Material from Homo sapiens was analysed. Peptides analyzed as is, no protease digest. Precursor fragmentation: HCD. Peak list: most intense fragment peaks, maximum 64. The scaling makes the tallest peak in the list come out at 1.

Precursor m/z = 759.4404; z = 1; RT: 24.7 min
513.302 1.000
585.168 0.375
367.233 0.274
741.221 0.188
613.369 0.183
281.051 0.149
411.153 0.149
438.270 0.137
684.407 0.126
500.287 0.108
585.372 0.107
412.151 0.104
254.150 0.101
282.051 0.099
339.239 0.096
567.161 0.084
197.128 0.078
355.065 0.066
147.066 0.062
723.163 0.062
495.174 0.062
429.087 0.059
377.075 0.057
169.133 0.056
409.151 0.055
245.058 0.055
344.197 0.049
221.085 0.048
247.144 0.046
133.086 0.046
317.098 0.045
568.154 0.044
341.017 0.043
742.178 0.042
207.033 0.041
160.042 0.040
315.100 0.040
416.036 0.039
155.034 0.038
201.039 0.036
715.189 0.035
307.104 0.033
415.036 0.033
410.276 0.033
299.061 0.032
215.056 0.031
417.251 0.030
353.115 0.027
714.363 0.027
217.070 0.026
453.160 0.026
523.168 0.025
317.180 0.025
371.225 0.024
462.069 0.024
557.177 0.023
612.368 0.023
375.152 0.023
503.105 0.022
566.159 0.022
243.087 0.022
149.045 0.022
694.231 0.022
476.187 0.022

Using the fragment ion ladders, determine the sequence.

Given a precursor m/z of 759.4404 and a charge of 1+, the neutral mass equals 758.433 Da.

From the C-terminus, the y series, with water plus one proton (19.018) as its origin:
y(n) 317.180: +298.162 = an open gap
y(n) 513.302: +196.122 = a gap that could be P + V
y(n) 612.368: +99.066 = V
Subtracting the last y ion from MH+: 147.07 = F

b-ion series, N-terminus onward, starting at 1.007 (a proton):
b2 247.144: +246.137 = a gap that could be F + V
b3 344.197: +97.053 = P
b(n) 500.287: +156.090 = a gap that could be R, or G + V
b(n) 613.369: +113.082 = L/I
b(n) 684.407: +71.038 = A
How far from the last b ion to MH+ minus water? 57.02 = G

Across the two ladders, b 344.197 to the complement of y 317.180: 99.07 = V
Across the two ladders, b 500.287 to the complement of y 317.180: 57.02 = G

The matching sequence is FVPVGIAG, which has a calculated mass of 758.433 Da. Telling L from I takes more than these masses.

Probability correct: 0.99
Ion assignments:
b2 247.144
int. PVG 254.150
y4 317.180
b3 344.197
int. PVGI 367.233
int. PVGIA 438.270
b5 500.287
y6 513.302
a6 585.372
y7 612.368
b6 613.369
b7 684.407